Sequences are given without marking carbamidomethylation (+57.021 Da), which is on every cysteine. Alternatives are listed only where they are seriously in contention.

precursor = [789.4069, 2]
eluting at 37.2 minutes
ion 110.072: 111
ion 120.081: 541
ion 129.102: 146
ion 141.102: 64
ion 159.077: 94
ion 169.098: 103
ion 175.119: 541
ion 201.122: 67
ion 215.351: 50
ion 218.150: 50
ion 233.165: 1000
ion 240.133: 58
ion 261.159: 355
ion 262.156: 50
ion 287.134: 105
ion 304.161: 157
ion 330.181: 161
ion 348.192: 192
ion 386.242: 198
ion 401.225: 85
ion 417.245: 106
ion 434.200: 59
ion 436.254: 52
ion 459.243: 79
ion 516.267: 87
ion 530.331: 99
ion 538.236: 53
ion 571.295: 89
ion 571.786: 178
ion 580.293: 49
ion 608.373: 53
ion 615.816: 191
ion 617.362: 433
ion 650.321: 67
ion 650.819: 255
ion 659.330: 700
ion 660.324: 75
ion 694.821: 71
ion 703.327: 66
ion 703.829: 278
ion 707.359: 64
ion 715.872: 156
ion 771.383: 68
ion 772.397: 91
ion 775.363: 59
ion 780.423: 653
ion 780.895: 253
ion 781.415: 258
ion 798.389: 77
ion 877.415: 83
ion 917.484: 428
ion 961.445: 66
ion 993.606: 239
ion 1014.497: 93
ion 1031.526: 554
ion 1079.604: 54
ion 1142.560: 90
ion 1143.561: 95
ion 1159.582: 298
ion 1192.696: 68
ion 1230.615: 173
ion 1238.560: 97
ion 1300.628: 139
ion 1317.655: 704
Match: FISAQNHYSLLER [99%]
Elemental formula: C71H108N20O21 | Mass error: -0.3 ppm | Bonds covered: 12 of 12 | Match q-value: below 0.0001 | Protein: Oxidoreductase (FRAAL0954, Q0RS45) | Organism: Frankia alni | Observed mass: 1576.799 Da
Fragment annotation: 110.072 [immonium H], 120.081 [immonium F], 159.077 [internal SA], 175.119 [y1], 201.122 [internal IS], 233.165 [a2], 261.159 [b2], 287.134 [y2-17], 304.161 [y2], 330.181 [b3-18], 348.192 [b3], 417.245 [y3], 459.243 [y7^2], 516.267 [y8^2], 530.331 [y4], 571.295 [y9-18^2], 571.786 [y9-17^2], 580.293 [y9^2], 615.816 [y10^2], 617.362 [y5], 650.321 [y11-18^2], 650.819 [y11-17^2], 659.330 [y11^2], 707.359 [y12-17^2], 715.872 [y12^2], 780.423 [y6], 780.895 [p-17^2], 798.389 [b7], 917.484 [y7], 961.445 [b8], 1014.497 [y8-17], 1031.526 [y8], 1142.560 [y9-17], 1143.561 [b10-18], 1159.582 [y9], 1230.615 [y10], 1300.628 [y11-17], 1317.655 [y11]

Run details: This sample is of Frankia alni ACN14a origin. Recorded for this sample: strain: ACN14a. Proteolytic enzyme: trypsin. MS/MS acquired on Q Exactive.